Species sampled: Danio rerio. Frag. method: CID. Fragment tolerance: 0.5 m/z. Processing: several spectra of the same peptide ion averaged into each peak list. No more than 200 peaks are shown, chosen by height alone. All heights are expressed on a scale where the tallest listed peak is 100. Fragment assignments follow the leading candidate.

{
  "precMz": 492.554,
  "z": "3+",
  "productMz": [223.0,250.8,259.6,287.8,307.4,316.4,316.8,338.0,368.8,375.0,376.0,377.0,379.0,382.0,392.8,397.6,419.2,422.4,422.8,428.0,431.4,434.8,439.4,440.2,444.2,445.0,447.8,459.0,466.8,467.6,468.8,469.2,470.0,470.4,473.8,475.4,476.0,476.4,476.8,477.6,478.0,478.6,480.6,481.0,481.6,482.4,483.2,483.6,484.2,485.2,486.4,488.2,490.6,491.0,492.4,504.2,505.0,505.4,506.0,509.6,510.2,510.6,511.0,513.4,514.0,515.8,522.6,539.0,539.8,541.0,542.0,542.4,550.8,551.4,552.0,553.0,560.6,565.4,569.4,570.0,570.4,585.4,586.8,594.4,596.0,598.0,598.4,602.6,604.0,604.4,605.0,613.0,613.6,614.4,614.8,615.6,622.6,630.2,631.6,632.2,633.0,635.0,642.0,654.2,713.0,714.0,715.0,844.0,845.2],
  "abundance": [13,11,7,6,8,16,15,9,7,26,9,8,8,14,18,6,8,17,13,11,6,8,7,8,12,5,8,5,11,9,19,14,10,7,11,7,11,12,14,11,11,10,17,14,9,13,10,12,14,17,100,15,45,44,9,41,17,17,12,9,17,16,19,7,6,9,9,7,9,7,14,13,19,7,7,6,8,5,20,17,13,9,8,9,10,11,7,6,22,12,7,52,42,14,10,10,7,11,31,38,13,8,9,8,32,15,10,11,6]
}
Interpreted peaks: 375.0 y3, 504.2 y4, 632.2 y5, 382.0 y6²⁺, 613.0 y10²⁺, 338.0 b3, 598.0 b5, 713.0 b6, 422.8 b7²⁺, 223.0 a2, 376.0 y3 isotope, 714.0 b6 isotope
Peptide matches:
  SYSPYDMQESIR: 0.99
Modified residues: none; Monoisotopic mass: 1474.6398 Da; Explained intensity: 18%; Bonds covered: 7 of 11; Order not shown by the fragments: S1-Y2, P4-Y5, S10-R12